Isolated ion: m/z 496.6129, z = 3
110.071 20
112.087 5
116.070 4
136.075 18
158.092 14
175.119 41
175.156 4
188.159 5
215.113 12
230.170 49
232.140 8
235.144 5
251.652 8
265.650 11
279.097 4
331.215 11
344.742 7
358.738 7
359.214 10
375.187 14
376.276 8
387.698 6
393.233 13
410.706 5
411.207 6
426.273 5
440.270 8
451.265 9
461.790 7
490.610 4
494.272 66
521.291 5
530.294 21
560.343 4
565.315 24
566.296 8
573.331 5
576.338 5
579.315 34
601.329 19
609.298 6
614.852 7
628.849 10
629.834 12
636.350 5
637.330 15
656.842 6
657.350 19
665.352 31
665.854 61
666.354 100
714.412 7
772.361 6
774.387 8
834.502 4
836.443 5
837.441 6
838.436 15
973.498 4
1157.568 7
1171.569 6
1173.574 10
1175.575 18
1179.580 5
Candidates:
  (+229.16)-EK(+229.16)YDYVGR: almost certain
PTMs: a TMT 6/10/11-plex tag on the N-terminus and a TMT 6/10/11-plex tag on K2 | Calculated monoisotopic mass: 1486.8186 Da | Precursor mass error: -1.1 ppm | Explained intensity: 36% | Bond coverage: 7 of 7 | Residues whose order the peaks leave open: none
Fragment assignments:
494.272 y4
230.170 cleaved tag
175.119 y1
579.315 b5²⁺
565.315 y7²⁺
136.075 Imm-Y
158.092 y1-NH3
215.113 y2-NH3
359.214 b1
628.849 b6²⁺
232.140 y2
440.270 b3²⁺
358.738 b2²⁺
609.298 y5
772.361 y6
112.087 Imm-R-NH3
490.610 precursor-H2O³⁺

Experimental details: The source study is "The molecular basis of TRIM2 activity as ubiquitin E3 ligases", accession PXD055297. The study's record names Homo sapiens and Mus musculus. Recorded for this sample: method: TMT isobaric labelling, high pH reversed-phase fractionation, nanoLC-MS/MS DDA; fraction: fraction 11. Proteolysis: trypsin. Note that fragmentation was by HCD.